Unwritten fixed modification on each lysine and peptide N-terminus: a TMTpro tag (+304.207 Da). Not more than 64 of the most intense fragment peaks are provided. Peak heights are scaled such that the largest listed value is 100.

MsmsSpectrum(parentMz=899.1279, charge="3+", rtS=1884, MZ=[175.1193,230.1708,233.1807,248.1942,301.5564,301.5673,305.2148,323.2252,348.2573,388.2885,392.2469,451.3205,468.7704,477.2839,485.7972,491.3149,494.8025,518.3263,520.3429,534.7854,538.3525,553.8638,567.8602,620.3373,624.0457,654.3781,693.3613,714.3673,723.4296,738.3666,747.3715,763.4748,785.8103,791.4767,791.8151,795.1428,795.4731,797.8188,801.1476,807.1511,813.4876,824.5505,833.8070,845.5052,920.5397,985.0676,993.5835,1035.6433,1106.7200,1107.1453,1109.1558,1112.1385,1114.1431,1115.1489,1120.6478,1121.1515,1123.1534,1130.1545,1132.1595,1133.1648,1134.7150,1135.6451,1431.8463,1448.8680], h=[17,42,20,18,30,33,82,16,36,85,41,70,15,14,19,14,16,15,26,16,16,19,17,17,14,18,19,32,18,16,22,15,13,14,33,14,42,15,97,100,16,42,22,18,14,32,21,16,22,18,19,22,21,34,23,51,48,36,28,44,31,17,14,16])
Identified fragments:
451.3205,y(1) +K
392.2469,b(1) +S
824.5505,b(2) +K
1035.6433,b(4) +PN
518.3263,b(4)^2
1134.7150,b(5) +V
567.8602,b(5)^2
1431.8463,b(8) +PAE
520.3429,y(2)-H3PO4
1106.7200,a(5)
305.2148,cleaved tag
Candidates, best first:
1) SKPNVPAES[Phospho]RS[Phospho]RS[Phospho]K - highly likely
Modifications: phosphorylation on S9, phosphorylation on S11 and phosphorylation on S13; Calculated mass: 2694.3478 Da; Mass error: +5.2 ppm; Organism: Mus musculus; Neutral mass: 2694.362 Da; Order taken from the database: P3-N4, P6-E8, S9-S13

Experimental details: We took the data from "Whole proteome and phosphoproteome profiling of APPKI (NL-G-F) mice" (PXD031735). Sample species: Mus musculus. Brain proteome and phosphoproteome of APP knock-in (NL-G-F) mice were profiled with TMT labelling and compared with wild type controls to understand molecular changes in amyloid pathology. Sample details: material: brain. Enzyme used for proteolysis: trypsin. Spectra were recorded on Q Exactive HF using HCD fragmentation.